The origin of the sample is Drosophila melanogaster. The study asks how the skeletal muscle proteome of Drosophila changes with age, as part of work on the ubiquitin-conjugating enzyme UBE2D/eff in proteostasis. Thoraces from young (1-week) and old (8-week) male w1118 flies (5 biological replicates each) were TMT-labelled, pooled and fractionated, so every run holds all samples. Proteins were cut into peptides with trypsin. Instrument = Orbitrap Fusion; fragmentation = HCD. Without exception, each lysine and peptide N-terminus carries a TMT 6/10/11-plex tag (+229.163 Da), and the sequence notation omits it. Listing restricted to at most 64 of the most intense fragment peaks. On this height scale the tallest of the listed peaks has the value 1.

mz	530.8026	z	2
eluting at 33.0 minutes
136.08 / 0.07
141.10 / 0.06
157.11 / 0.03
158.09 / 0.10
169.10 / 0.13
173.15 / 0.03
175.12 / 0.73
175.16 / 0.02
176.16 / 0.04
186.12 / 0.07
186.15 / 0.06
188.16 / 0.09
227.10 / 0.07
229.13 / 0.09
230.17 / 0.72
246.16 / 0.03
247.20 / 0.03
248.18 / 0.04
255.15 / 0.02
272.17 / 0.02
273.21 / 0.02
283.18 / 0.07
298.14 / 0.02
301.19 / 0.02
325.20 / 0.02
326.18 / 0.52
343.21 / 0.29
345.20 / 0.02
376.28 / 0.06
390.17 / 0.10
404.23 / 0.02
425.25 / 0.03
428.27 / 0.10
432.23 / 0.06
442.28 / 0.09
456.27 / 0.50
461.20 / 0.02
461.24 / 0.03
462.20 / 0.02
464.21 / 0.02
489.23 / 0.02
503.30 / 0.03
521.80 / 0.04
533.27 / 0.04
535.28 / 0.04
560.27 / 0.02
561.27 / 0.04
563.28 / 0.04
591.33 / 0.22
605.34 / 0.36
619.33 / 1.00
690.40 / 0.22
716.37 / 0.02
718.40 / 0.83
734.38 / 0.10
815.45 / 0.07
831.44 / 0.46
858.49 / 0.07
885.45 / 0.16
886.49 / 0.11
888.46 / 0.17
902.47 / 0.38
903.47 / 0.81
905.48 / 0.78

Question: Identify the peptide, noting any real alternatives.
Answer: PEYVPAR
Assignment confidence: 99%

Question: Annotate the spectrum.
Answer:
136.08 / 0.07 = imm. Y
141.10 / 0.06 = int. PA-CO
157.11 / 0.03 = y1-H2O
158.09 / 0.10 = y1-NH3
169.10 / 0.13 = int. PA
173.15 / 0.03 = unknown
175.12 / 0.73 = y1
175.16 / 0.02 = unknown
176.16 / 0.04 = unknown
186.12 / 0.07 = unknown
186.15 / 0.06 = unknown
188.16 / 0.09 = unknown
227.10 / 0.07 = unknown
229.13 / 0.09 = y2-NH3
230.17 / 0.72 = intact tag
246.16 / 0.03 = y2
247.20 / 0.03 = unknown
248.18 / 0.04 = unknown
255.15 / 0.02 = unknown
272.17 / 0.02 = unknown
273.21 / 0.02 = unknown
283.18 / 0.07 = unknown
298.14 / 0.02 = unknown
301.19 / 0.02 = unknown
325.20 / 0.02 = y3-H2O
326.18 / 0.52 = y3-NH3
343.21 / 0.29 = y3
345.20 / 0.02 = unknown
376.28 / 0.06 = unknown
390.17 / 0.10 = unknown
404.23 / 0.02 = unknown
425.25 / 0.03 = y4-NH3
428.27 / 0.10 = a2
432.23 / 0.06 = unknown
442.28 / 0.09 = y4
456.27 / 0.50 = b2
461.20 / 0.02 = unknown
461.24 / 0.03 = unknown
462.20 / 0.02 = unknown
464.21 / 0.02 = unknown
489.23 / 0.02 = int. EYVP
503.30 / 0.03 = unknown
521.80 / 0.04 = precursor-H2O++
533.27 / 0.04 = unknown
535.28 / 0.04 = unknown
560.27 / 0.02 = unknown
561.27 / 0.04 = unknown
563.28 / 0.04 = unknown
591.33 / 0.22 = a3
605.34 / 0.36 = y5
619.33 / 1.00 = b3
690.40 / 0.22 = a4
716.37 / 0.02 = y6-H2O
718.40 / 0.83 = b4
734.38 / 0.10 = y6
815.45 / 0.07 = b5
831.44 / 0.46 = unknown
858.49 / 0.07 = a6
885.45 / 0.16 = unknown
886.49 / 0.11 = b6
888.46 / 0.17 = unknown
902.47 / 0.38 = unknown
903.47 / 0.81 = unknown
905.48 / 0.78 = unknown

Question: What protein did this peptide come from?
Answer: Thioredoxin domain-containing protein 17 (CG3939, Q32V02), residues 2 to 8 (not unique: other genes encoding it, 1).

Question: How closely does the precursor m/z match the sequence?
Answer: The mass error is -0.9 ppm, as the calculated m/z is 530.8031.

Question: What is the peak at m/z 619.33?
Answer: That's b3 at m/z 619.33, in other words the first 3 residues (PEY), charge 1+.

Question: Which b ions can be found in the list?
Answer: b2, b3, b4, b5 and b6.